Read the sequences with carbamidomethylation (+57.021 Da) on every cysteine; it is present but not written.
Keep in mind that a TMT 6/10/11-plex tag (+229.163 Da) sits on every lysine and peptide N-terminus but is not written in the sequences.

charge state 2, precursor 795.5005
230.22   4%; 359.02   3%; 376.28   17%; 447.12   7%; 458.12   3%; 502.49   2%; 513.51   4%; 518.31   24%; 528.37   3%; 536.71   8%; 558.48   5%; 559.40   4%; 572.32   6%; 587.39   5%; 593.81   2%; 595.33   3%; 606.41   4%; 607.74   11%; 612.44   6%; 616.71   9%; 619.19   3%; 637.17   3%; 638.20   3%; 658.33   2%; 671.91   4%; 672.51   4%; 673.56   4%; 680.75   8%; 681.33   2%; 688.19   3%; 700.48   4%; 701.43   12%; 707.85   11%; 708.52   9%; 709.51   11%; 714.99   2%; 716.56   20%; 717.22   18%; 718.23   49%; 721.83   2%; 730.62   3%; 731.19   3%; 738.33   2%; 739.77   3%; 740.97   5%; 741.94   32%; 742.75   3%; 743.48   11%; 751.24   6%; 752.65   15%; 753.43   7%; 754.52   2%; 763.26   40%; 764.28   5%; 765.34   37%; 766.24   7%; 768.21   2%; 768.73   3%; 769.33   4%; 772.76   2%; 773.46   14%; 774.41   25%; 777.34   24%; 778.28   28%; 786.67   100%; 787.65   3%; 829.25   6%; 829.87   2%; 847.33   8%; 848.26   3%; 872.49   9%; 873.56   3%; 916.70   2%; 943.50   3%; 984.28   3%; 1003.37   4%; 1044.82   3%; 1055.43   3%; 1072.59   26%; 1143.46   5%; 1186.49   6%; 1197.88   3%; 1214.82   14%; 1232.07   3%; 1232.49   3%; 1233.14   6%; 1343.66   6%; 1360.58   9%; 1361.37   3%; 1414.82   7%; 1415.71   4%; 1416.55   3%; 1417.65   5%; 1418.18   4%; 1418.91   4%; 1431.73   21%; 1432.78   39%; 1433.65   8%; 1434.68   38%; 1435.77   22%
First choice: KREAEAAK
Est. probability: 98%
Modifications: only the fixed ones | Formula: C61[13C]12H127N16[15N]3O19 | Calculated mass: 1588.9869 Da | Intensity explained: 30% | Cleavages seen: 6 of 7 | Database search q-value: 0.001 | Species: Mus musculus | Observed mass: 1588.986 Da
Peak annotations: 786.67 parent-H2O(2+), 718.23 y5, 1072.59 b5, 518.31 y3, 376.28 y1, 1214.82 b7, 701.43 y5-NH3, 607.74 b7(2+), 743.48 b2, 872.49 b3, 536.71 b5(2+), 587.39 b1, 700.48 y5-H2O, 873.56 b3 M+1, 943.50 b4

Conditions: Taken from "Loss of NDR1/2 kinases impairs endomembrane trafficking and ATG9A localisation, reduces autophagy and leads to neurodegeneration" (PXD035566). The biological material was derived from Mus musculus. Recorded for this sample: strain: C57BL/6J background; material: hippocampus; time: postnatal day 20; extract: total proteome (phospho-enrichment flow-through), high-pH reversed-phase fraction; tmt mix: 5 control and 5 Ndr1/2 double knockout hippocampi; fraction: high-pH fraction 4. Digestion enzyme: trypsin. Note that the data were acquired on Orbitrap Eclipse with CID fragmentation. Fragments were measured at unit resolution, so match them within 0.5 m/z.